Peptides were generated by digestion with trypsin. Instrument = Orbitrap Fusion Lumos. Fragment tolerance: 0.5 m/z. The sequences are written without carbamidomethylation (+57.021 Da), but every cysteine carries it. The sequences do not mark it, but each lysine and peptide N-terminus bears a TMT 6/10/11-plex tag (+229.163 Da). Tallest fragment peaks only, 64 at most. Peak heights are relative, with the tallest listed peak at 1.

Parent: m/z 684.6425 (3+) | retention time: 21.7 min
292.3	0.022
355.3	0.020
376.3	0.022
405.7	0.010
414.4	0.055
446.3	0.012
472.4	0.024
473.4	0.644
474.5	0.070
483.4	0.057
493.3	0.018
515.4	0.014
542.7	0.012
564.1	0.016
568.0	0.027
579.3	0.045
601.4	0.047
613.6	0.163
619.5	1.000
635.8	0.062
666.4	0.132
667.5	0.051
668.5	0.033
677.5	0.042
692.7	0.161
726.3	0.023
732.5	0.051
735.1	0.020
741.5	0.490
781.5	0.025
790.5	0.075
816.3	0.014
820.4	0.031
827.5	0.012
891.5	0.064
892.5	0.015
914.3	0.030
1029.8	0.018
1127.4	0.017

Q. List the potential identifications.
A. YADSPGAS[Phospho]S[Phospho]PEQPK
Confidence: 98%

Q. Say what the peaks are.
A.
y_1+ 376.3
y_5++ 414.4
y_2+ 473.4
y_2+ isotope 474.5
y_8-H3PO4++ 568.0
b_3+ 579.3
y_3+ 601.4
b_9++ 613.6
b_4+ 666.4
b_4+ isotope 667.5
b_11-H3PO4++ 677.5
b_11++ 726.3
b_12-H3PO4++ 741.5
b_6+ 820.4
b_7+ 891.5
b_7+ isotope 892.5
b_9-H3PO4+ 1127.4

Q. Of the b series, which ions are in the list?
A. b3, b4, b6, b7, b9 and b11.